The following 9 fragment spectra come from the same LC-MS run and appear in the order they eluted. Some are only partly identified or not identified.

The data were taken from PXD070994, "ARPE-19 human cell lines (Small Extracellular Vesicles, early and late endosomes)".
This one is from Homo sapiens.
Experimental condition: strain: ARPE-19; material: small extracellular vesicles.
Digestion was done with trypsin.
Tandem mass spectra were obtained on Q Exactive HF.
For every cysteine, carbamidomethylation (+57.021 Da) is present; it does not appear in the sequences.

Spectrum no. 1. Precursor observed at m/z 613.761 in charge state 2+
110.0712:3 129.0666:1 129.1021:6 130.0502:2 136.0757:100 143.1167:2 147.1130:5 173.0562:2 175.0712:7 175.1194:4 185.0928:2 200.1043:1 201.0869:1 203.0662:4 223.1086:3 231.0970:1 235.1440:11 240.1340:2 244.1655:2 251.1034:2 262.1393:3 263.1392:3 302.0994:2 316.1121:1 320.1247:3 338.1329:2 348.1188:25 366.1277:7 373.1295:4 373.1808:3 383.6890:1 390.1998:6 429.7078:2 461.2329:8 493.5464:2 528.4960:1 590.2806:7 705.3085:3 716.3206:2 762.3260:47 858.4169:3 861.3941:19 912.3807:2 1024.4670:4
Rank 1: none found

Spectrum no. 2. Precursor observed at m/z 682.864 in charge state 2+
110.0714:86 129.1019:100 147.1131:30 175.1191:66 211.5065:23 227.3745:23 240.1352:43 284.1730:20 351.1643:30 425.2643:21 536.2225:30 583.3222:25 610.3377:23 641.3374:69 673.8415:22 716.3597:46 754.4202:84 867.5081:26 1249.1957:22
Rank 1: (-17.03)-QKEELLTQQHK
P(correct): 0.90
Formula: C59H97N17O20
Fragment ions:
110.0714 86 Imm-H
129.1019 100 y1-H2O
147.1131 30 y1
175.1191 66 n/a
211.5065 23 n/a
227.3745 23 n/a
240.1352 43 b2
284.1730 20 y2
351.1643 30 b3-H2O
425.2643 21 n/a
536.2225 30 n/a
583.3222 25 n/a
610.3377 23 n/a
641.3374 69 y5
673.8415 22 n/a
716.3597 46 n/a
754.4202 84 y6
867.5081 26 y7
1249.1957 22 n/a

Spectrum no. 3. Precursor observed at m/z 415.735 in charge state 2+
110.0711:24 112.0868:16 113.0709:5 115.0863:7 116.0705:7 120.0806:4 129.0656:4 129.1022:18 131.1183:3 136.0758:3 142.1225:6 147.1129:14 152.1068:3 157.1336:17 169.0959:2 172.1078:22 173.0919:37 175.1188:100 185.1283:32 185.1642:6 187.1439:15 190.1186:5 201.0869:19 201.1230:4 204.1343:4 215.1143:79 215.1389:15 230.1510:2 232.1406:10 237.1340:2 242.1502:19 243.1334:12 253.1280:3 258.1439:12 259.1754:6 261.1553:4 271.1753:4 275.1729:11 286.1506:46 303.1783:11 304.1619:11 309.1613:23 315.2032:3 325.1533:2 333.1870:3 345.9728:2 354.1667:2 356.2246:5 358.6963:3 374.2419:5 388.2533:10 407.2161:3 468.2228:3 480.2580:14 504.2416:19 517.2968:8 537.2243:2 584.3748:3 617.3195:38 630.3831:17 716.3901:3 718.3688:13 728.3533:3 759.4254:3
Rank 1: AELEIQK
P(correct): 0.95
Formula: C36H63N9O13
Fragment ions:
110.0711 24 n/a
112.0868 16 n/a
113.0709 5 n/a
115.0863 7 n/a
116.0705 7 n/a
120.0806 4 n/a
129.0656 4 n/a
129.1022 18 y1-H2O
131.1183 3 n/a
136.0758 3 n/a
142.1225 6 n/a
147.1129 14 y1
152.1068 3 n/a
157.1336 17 n/a
169.0959 2 n/a
172.1078 22 n/a
173.0919 37 a2
175.1188 100 n/a
185.1283 32 n/a
185.1642 6 n/a
187.1439 15 n/a
190.1186 5 n/a
201.0869 19 b2
201.1230 4 n/a
204.1343 4 n/a
215.1143 79 n/a
215.1389 15 n/a
230.1510 2 n/a
232.1406 10 n/a
237.1340 2 n/a
242.1502 19 n/a
243.1334 12 n/a
253.1280 3 n/a
258.1439 12 y2-NH3
259.1754 6 n/a
261.1553 4 n/a
271.1753 4 n/a
275.1729 11 y2
286.1506 46 n/a
303.1783 11 n/a
304.1619 11 n/a
309.1613 23 n/a
315.2032 3 n/a
325.1533 2 n/a
333.1870 3 n/a
345.9728 2 n/a
354.1667 2 n/a
356.2246 5 n/a
358.6963 3 n/a
374.2419 5 n/a
388.2533 10 y3
407.2161 3 n/a
468.2228 3 n/a
480.2580 14 n/a
504.2416 19 n/a
517.2968 8 y4
537.2243 2 n/a
584.3748 3 n/a
617.3195 38 n/a
630.3831 17 y5
716.3901 3 n/a
718.3688 13 n/a
728.3533 3 n/a
759.4254 3 y6

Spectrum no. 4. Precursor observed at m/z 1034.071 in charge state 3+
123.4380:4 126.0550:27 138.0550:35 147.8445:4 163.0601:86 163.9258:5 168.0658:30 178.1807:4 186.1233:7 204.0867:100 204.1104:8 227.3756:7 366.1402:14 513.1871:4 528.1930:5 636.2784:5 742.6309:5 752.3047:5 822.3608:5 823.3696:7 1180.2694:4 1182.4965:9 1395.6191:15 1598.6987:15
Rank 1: unknown

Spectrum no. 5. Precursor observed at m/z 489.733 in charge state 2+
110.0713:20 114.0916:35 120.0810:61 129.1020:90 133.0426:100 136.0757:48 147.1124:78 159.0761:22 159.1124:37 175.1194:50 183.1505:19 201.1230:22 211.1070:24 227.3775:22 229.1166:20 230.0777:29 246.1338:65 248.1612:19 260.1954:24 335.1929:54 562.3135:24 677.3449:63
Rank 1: no reliable match

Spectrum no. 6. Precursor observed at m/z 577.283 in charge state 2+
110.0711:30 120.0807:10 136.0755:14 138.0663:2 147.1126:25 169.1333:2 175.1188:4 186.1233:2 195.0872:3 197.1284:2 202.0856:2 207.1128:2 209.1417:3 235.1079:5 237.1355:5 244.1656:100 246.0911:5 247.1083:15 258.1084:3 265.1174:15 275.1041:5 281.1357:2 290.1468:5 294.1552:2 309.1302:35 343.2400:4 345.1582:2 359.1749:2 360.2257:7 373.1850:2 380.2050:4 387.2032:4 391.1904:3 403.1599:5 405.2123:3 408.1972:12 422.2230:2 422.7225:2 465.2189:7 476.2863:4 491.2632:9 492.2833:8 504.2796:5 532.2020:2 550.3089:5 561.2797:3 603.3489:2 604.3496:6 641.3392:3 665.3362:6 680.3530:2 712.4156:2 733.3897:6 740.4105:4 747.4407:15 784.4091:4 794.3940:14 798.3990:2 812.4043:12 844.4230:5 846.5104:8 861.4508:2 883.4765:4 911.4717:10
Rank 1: EYQELMNVK
P(correct): 0.95
Formula: C50H80N12O17S
Fragment ions:
110.0711 30 n/a
120.0807 10 n/a
136.0755 14 Imm-Y
138.0663 2 n/a
147.1126 25 y1
169.1333 2 n/a
175.1188 4 n/a
186.1233 2 n/a
195.0872 3 n/a
197.1284 2 n/a
202.0856 2 n/a
207.1128 2 n/a
209.1417 3 n/a
235.1079 5 n/a
237.1355 5 n/a
244.1656 100 n/a
246.0911 5 n/a
247.1083 15 n/a
258.1084 3 n/a
265.1174 15 a2
275.1041 5 b2-H2O
281.1357 2 n/a
290.1468 5 n/a
294.1552 2 n/a
309.1302 35 n/a
343.2400 4 n/a
345.1582 2 internal-MNV
359.1749 2 internal-LMN
360.2257 7 y3
373.1850 2 n/a
380.2050 4 n/a
387.2032 4 n/a
391.1904 3 n/a
403.1599 5 b3-H2O
405.2123 3 n/a
408.1972 12 n/a
422.2230 2 y7-H2O^2+
422.7225 2 n/a
465.2189 7 n/a
476.2863 4 n/a
491.2632 9 y4
492.2833 8 n/a
504.2796 5 n/a
532.2020 2 b4-H2O
550.3089 5 n/a
561.2797 3 n/a
603.3489 2 n/a
604.3496 6 y5
641.3392 3 n/a
665.3362 6 n/a
680.3530 2 n/a
712.4156 2 n/a
733.3897 6 y6
740.4105 4 n/a
747.4407 15 n/a
784.4091 4 n/a
794.3940 14 n/a
798.3990 2 n/a
812.4043 12 n/a
844.4230 5 y7-NH3
846.5104 8 n/a
861.4508 2 y7
883.4765 4 n/a
911.4717 10 n/a

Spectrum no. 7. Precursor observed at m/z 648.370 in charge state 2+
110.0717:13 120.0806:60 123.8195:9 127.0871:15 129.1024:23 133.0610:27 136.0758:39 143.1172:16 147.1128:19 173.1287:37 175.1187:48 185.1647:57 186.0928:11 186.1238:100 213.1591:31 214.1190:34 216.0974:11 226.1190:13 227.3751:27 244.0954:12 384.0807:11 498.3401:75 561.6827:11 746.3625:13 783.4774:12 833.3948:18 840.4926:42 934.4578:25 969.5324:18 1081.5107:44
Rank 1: IVNEGGIDPLLR
P(correct): 0.95
Formula: C57H98N16O18
Fragment ions:
110.0717 13 n/a
120.0806 60 n/a
123.8195 9 n/a
127.0871 15 n/a
129.1024 23 n/a
133.0610 27 n/a
136.0758 39 n/a
143.1172 16 n/a
147.1128 19 n/a
173.1287 37 n/a
175.1187 48 y1
185.1647 57 a2
186.0928 11 n/a
186.1238 100 n/a
213.1591 31 b2
214.1190 34 n/a
216.0974 11 n/a
226.1190 13 n/a
227.3751 27 n/a
244.0954 12 n/a
384.0807 11 n/a
498.3401 75 y4
561.6827 11 n/a
746.3625 13 n/a
783.4774 12 y7
833.3948 18 n/a
840.4926 42 y8
934.4578 25 n/a
969.5324 18 y9
1081.5107 44 n/a

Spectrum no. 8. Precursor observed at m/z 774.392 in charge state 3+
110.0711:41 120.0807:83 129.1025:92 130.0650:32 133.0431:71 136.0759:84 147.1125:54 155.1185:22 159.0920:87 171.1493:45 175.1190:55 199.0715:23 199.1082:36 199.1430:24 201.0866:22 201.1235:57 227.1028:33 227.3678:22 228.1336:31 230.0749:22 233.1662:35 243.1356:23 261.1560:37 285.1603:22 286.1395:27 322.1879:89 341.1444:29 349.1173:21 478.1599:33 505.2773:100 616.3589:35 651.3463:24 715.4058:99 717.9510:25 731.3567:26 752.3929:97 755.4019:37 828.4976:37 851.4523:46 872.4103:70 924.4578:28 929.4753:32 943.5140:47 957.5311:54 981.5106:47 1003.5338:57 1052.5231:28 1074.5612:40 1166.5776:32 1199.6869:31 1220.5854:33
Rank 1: no peptide assigned

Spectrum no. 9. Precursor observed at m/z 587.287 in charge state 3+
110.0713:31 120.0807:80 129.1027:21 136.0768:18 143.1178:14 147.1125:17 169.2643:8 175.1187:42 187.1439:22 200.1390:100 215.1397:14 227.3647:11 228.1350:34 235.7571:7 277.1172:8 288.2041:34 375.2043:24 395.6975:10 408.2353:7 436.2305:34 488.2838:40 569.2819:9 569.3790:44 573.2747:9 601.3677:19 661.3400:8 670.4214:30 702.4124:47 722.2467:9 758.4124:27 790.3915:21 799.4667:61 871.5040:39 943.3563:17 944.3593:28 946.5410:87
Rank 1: unassigned